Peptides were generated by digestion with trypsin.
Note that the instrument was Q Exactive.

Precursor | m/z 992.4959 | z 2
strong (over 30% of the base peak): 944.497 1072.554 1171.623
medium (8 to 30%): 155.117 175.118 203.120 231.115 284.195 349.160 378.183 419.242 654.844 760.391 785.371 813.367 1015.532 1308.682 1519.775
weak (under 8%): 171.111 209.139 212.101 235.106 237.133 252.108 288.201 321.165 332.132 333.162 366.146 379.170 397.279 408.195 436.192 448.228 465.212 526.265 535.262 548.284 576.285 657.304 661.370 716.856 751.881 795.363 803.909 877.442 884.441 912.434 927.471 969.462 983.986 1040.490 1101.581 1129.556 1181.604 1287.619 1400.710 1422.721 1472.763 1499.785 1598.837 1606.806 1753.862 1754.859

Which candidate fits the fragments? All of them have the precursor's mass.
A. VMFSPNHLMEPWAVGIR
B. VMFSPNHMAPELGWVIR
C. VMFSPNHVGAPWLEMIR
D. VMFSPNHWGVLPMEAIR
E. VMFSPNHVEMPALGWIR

Select C (VMFSPNHVGAPWLEMIR).

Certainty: 99%
Annotation: y1 (175.118), a2 (203.120), internal HV-CO (209.139), internal PN (212.101), b2 (231.115), internal FS (235.106), internal HV (237.133), internal NH (252.108), y2 (288.201), internal PNH (349.160), internal MFS (366.146), b3 (378.183), internal NHVG (408.195), y3 (419.242), internal SPNH (436.192), internal PNHV (448.228), b4 (465.212), internal PWLE (526.265), y4 (548.284), internal PNHVGA (576.285), y11^2 (654.844), internal PWLEM (657.304), y5 (661.370), y13-NH3^2 (751.881), y13^2 (760.391), a7 (785.371), b7-H2O (795.363), y14^2 (803.909), b7 (813.367), y15^2 (877.442), a8 (884.441), b8 (912.434), y7-NH3 (927.471), y7 (944.497), b9 (969.462), prec-NH3^2 (983.986), y8 (1015.532), b10 (1040.490), y9 (1072.554), y10 (1171.623), y11 (1308.682), y12 (1422.721), y13 (1519.775), y14 (1606.806), y15 (1753.862), y15 M+1 (1754.859)
Another precursor seems to contribute: AVLLIGSNITETNPLTAVR (2+, m/z 991.56): b2 (171.111), b3 (284.195), b4 (397.279), y10 (1101.581), y14 (1472.763)